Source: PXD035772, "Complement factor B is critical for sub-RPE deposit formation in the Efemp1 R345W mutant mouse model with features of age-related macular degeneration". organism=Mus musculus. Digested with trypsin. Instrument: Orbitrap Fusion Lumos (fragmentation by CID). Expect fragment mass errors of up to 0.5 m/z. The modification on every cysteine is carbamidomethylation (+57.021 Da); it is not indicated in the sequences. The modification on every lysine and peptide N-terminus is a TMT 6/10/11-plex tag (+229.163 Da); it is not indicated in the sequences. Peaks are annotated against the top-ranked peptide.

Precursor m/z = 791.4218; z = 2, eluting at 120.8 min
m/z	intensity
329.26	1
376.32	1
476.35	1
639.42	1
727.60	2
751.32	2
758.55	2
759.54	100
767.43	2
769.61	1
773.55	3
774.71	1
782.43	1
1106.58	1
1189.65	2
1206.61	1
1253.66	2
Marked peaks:
376.32  y1 +K
1253.66  y7
329.26  b1 +V
476.35  b2 +F
639.42  b3 +Y
767.43  b4 +Q
1206.61  b7 +M(+15.99)YE
1189.65  b7-NH3
Match: VFYQM(+15.99)YEK - 90%
Chemical formula: C69[13C]8H114N12[15N]2O19S
Explained intensity: 10%
Bond coverage: 5 of 7
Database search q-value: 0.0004